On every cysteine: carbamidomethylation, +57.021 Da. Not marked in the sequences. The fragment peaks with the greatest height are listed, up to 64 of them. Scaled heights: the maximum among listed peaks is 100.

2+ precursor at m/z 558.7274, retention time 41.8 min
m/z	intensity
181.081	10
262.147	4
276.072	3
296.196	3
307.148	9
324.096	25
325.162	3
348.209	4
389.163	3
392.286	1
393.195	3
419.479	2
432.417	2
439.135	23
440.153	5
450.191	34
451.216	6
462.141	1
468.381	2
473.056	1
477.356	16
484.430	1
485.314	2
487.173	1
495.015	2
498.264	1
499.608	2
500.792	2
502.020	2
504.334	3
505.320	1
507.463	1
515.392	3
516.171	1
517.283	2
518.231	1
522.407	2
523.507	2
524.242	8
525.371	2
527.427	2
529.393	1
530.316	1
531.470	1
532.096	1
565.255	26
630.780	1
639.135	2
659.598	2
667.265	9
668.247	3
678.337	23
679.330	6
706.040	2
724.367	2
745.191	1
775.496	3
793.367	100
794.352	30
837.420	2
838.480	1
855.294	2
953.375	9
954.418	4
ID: YCDIDGMSR - 99%
Modified residues: only the fixed ones
Molecular formula: C44H69N13O17S2
Calculated mass: 1115.4376 Da
Error: +2.4 ppm
From protein: Endo-1,4-beta-glucanase (celM, Q601F0)
Protein positions: 10-18
Taxon: Mesomycoplasma hyopneumoniae
Neutral mass: 1115.440 Da
Annotated peaks: 262.147 y2 +SR; 393.195 y3 +M; 565.255 y5 +DG; 678.337 y6 +I; 793.367 y7 +D; 953.375 y8 +C; 324.096 b2 +YC; 439.135 b3 +D; 667.265 b5 +ID; 855.294 b7 +GM; 276.072 internal CD; 679.330 y6 iso1

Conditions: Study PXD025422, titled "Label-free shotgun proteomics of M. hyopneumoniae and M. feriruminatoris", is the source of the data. The study's record names Mesomycoplasma hyopneumoniae 232 and Mycoplasma feriruminatoris. Whole-proteome label-free shotgun comparison of a slow-growing mycoplasma (M. hyopneumoniae) and a fast-growing one (M. feriruminatoris) to study proteome features linked to growth rate. Cells of each species were grown in their own medium, lysed with urea or SDS buffer, with two biological replicates per condition and species. Recorded for this sample: strain: 232; material: cells; medium: Hayflick medium without glucose with 0.5% sodium pyruvate; time: 48 h growth. Proteins were subjected to digestion with trypsin. Spectra from LTQ Orbitrap Velos, fragmentation method CID.